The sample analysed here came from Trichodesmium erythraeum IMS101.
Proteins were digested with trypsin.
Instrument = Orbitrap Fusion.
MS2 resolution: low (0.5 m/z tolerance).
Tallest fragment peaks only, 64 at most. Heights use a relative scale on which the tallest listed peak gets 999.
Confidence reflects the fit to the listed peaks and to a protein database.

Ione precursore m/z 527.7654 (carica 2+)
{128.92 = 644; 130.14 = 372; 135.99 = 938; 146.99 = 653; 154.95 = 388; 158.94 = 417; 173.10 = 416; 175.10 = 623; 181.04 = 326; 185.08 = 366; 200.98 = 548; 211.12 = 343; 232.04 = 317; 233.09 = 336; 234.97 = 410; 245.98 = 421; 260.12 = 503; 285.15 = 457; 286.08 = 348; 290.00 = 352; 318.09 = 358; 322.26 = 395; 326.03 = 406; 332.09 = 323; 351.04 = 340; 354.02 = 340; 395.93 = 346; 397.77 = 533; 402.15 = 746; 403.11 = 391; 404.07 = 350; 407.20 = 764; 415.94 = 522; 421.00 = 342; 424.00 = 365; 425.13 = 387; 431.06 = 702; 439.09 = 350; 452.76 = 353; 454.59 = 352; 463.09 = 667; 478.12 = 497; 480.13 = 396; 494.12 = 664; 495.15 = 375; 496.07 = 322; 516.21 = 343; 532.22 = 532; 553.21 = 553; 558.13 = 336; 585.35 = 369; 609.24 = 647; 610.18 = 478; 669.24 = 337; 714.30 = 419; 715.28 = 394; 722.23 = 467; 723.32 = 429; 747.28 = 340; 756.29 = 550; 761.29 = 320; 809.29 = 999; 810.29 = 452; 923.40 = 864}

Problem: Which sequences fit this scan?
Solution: MNSIDSFLK [firm, 99%]

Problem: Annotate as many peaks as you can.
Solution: y1 146.99; b2 245.98; y2 260.12; y3 407.20; y4 494.12; y5 609.24; y6 722.23; y7 809.29; y7 iso1 810.29; y8 923.40

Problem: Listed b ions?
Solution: b2.